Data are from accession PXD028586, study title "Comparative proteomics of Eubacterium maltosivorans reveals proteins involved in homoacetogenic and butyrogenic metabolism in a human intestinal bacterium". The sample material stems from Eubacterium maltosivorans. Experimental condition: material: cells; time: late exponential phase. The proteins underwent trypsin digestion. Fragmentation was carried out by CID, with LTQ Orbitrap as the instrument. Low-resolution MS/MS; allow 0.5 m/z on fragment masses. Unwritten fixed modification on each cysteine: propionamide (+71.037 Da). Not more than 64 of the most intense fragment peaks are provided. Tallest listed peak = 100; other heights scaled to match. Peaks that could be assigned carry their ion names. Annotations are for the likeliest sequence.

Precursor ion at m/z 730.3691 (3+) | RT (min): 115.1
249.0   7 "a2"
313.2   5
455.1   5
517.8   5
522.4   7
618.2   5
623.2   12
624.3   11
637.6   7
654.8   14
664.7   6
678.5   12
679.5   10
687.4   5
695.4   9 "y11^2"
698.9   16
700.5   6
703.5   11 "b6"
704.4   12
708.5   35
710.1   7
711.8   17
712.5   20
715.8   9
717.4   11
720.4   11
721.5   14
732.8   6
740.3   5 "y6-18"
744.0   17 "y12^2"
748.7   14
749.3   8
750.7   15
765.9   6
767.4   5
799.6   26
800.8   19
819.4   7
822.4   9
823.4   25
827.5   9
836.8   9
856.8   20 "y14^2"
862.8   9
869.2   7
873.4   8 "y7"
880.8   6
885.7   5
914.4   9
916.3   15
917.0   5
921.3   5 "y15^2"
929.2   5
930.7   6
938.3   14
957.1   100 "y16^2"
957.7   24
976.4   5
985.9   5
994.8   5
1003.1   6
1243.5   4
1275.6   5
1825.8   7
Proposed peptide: YLAELLPMQKEDFMGIYK
Probability: 90%
Modified residues: none; Molecular formula: C102H157N21O28S2; Theoretical neutral mass: 2188.0948 Da; Explained intensity: 25%; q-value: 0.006; Protein match: Pyruvate, phosphate dikinase (CPZ25_001755, A0A4V1GLK3); Location: 589-606; Species: Eubacterium maltosivorans; Measured neutral mass: 2188.085 Da; Residues whose order the peaks leave open: Y1-L2, M8-E11, D12-K18